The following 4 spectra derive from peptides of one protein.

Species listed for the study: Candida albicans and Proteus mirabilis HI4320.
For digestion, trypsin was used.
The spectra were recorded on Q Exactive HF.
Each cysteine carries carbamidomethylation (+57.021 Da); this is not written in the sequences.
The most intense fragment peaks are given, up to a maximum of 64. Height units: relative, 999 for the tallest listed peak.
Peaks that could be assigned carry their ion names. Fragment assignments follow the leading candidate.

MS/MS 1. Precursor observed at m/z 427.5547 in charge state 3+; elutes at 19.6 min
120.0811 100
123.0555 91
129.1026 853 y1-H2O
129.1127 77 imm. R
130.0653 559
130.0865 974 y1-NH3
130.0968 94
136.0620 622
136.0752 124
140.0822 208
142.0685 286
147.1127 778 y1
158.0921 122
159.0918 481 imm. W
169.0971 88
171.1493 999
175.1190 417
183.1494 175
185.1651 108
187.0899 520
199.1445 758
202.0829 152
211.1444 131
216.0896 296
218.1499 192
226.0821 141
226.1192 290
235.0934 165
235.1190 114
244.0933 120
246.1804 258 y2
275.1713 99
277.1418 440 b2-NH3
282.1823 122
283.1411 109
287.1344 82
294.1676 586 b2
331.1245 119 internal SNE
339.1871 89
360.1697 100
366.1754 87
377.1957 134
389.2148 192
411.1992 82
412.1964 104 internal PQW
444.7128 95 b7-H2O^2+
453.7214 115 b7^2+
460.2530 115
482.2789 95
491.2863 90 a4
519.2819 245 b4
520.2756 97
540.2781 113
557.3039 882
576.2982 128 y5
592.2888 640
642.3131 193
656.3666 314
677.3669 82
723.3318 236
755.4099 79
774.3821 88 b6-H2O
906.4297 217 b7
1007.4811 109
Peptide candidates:
#1 HRPQWSNEVK - 99%

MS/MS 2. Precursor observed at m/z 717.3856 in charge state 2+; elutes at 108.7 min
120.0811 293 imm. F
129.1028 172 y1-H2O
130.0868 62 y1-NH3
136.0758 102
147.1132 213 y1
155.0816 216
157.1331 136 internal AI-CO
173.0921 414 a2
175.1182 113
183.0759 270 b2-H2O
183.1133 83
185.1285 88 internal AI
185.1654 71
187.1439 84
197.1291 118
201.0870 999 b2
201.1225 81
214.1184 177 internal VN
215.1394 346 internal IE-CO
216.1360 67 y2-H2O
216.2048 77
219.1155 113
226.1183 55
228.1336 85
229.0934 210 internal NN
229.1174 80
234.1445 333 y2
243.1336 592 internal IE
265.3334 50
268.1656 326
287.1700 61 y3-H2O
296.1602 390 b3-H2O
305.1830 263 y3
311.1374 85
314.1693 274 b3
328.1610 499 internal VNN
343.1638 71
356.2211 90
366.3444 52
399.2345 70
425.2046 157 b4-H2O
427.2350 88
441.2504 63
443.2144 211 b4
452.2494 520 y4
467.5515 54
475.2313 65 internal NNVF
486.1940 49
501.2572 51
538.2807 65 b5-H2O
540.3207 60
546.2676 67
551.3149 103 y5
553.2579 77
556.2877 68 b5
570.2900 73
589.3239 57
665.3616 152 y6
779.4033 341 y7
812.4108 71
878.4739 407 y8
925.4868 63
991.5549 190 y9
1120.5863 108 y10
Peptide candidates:
#1 EAIEIVNNVFASK - 99%

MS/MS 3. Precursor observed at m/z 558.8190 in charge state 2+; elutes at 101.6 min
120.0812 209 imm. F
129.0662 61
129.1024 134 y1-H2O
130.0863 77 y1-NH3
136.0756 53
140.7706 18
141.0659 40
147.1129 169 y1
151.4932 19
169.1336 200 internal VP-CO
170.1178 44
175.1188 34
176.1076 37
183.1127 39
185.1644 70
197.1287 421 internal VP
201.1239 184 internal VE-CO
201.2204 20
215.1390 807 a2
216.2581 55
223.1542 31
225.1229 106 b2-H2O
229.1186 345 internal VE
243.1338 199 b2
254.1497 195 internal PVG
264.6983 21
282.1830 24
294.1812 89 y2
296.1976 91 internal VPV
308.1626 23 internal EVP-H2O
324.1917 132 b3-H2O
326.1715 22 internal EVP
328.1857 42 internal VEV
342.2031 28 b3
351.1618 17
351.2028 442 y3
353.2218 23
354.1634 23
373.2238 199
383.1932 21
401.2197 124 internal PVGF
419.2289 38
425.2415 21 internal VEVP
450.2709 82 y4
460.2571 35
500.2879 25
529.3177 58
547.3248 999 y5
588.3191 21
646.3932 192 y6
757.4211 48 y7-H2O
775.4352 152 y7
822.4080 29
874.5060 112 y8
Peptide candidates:
#1 ELVEVPVGFK - 99%

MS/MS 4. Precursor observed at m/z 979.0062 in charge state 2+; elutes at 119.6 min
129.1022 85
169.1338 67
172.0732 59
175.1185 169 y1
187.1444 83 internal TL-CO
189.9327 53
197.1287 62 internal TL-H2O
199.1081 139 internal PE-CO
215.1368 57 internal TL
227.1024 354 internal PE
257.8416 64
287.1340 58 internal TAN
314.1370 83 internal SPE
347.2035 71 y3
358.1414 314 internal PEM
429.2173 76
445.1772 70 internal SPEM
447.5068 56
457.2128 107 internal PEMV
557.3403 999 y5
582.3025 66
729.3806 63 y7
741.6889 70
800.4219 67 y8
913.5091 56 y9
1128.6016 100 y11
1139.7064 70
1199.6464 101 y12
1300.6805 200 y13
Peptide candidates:
#1 LSPEMVTANTLAGDPITAR - 99%

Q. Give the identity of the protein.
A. Phosphoglucomutase (pgm, B4ESN8, Proteus mirabilis).

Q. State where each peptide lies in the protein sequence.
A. HRPQWSNEVK (335-344), ELVEVPVGFK (365-374), LSPEMVTANTLAGDPITAR (463-481), EAIEIVNNVFASK (534-546).

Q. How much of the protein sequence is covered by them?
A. Sequence coverage is 10% (52 of 547 residues).